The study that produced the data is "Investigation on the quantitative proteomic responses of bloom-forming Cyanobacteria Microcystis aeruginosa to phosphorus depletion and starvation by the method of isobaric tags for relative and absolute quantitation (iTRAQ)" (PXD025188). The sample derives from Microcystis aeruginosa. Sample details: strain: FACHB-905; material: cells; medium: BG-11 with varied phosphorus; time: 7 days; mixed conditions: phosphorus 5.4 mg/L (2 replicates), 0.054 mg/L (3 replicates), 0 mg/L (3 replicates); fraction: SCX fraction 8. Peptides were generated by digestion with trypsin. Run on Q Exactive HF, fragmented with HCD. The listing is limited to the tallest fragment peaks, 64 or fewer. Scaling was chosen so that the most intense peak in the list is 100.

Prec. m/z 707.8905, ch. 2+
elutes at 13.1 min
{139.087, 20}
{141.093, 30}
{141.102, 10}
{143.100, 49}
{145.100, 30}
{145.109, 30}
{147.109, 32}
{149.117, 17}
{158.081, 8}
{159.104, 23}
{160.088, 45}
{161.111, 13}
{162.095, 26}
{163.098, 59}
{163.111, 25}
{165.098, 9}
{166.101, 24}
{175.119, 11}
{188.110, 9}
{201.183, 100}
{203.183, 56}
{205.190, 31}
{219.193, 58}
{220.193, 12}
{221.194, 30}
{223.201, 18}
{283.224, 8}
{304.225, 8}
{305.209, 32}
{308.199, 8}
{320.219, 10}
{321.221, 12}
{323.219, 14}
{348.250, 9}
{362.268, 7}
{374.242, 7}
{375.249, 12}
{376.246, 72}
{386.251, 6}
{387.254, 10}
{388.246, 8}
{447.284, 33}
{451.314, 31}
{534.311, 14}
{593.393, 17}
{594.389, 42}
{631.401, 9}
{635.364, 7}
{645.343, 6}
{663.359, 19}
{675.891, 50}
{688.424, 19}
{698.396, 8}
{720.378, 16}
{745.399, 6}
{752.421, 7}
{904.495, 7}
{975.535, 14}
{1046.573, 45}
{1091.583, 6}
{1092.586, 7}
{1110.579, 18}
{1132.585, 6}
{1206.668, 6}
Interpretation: (+304.21)-AASEGPM(+15.99)K(+304.21)
Estimated confidence: 90%
Alternative assignments: none
Modified residues: an iTRAQ 8-plex tag on the N-terminus, oxidation on M7 and an iTRAQ 8-plex tag on K8
Chemical formula: C46[13C]14H103N15[15N]2O19S
Monoisotopic mass: 1413.7747 Da
Matched intensity: 25%
Backbone bonds with an ion: 6 of 7
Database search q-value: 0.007
Protein's organism: Microcystis aeruginosa
Fragment annotation: whole tag 305.209 | a1+ 348.250 | b1+ 376.246 | b2+ 447.284 | y1+ 451.314 | b3+ 534.311 | y3-CH4SO+ 631.401 | a4+ 635.364 | b4-H2O+ 645.343 | b4+ 663.359 | prec-CH4SO++ 675.891 | y4-CH4SO+ 688.424 | b5+ 720.378 | y4+ 752.421 | y6-CH4SO+ 904.495 | y7-CH4SO+ 975.535